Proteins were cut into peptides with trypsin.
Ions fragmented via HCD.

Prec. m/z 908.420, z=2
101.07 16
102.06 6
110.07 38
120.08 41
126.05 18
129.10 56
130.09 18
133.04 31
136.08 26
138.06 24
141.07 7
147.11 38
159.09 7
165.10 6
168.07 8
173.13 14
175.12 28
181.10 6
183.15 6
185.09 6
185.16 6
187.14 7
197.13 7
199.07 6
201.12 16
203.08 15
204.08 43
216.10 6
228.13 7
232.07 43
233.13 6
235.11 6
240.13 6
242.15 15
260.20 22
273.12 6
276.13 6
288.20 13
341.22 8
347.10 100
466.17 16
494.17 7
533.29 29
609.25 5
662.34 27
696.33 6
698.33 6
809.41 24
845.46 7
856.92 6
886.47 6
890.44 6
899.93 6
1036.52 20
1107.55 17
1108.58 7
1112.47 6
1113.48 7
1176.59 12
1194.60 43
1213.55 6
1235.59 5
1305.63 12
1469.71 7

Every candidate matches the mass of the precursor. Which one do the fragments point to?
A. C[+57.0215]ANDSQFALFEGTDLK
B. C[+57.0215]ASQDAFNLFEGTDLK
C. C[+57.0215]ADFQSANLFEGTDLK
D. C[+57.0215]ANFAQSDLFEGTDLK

C[+57.0215]ADFQSANLFEGTDLK (C). Series b and y, matched ions: 6 for A, 7 for B, 12 for C and 6 for D.

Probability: 90%
Identified fragments:
- 147.11: y1
- 260.20: y2
- 533.29: y5
- 662.34: y6
- 809.41: y7
- 1036.52: y9
- 1107.55: y10
- 1194.60: y11
- 1469.71: y13
- 232.07: b2
- 347.10: b3
- 494.17: b4
- 129.10: y1-H2O
- 130.09: y1-NH3
- 1176.59: y11-H2O
- 1305.63: y12-NH3
- 133.04: a1
- 204.08: a2
- 466.17: a4
- 216.10: int. QS
- 228.13: int. NL
- 273.12: int. SAN
- 276.13: int. FQ
- 101.07: imm. Q
- 102.06: imm. E
- 120.08: imm. F